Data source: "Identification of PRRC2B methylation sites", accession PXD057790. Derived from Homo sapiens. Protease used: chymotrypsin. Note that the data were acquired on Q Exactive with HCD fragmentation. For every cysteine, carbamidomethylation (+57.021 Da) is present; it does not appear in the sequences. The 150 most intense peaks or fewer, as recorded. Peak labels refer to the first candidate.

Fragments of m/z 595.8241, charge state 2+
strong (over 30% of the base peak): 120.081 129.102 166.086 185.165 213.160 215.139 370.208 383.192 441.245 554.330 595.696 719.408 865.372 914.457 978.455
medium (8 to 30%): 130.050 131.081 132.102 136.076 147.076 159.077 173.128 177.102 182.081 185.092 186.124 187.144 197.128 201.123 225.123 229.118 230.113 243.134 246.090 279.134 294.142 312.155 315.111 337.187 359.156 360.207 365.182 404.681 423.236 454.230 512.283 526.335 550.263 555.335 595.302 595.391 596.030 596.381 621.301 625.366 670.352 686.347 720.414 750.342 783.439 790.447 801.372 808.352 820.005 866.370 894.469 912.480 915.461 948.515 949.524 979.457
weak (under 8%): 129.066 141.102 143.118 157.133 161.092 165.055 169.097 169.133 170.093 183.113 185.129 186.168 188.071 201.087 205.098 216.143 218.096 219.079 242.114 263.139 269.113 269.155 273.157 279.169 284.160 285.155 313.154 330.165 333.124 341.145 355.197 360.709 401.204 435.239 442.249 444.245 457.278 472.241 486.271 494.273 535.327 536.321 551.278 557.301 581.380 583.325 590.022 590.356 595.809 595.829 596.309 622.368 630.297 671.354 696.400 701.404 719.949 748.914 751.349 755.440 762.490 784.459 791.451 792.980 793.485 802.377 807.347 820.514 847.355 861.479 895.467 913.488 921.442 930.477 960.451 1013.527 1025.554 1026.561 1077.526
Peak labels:
immonium F 120.081
y1 166.086
a2 215.139
a2 M+1 216.143
b2-H2O 225.123
internal SAA 230.113
internal PSG 242.114
b2 243.134
internal SGK 273.157
y2 279.169
b3-H2O 312.155
b3 330.165
y7²⁺ 360.207
y7²⁺ M+1 360.709
internal PSGK 370.208
b4-H2O 383.192
b4 401.204
internal PSGKA 441.245
internal PSGKA M+1 442.249
a5 444.245
b5-H2O 454.230
b5 472.241
y5 535.327
b6-H2O 551.278
internal PSGKAI 554.330
internal PSGKAI M+1 555.335
p²⁺ 595.829
y7-H2O 701.404
y7 719.408
y7 M+1 720.414
y8 790.447
y8 M+1 791.451
y9 861.479
b10-H2O 894.469
b10-H2O M+1 895.467
b10 912.480
b10 M+1 913.488
y10 948.515
y10 M+1 949.524
b11 1025.554
b11 M+1 1026.561
Suggested sequence: EISAAPSGKAIF
Match probability: 99%
Runners-up: none close
Elemental formula: C54H87N13O17; Error: -0.5 ppm; Source protein: tRNA (34-2'-O)-methyltransferase regulator WDR6 (WDR6, Q9NNW5); Neutral mass: 1189.634 Da; Order not shown by the fragments: E1-I2, P6-S7, G8-A10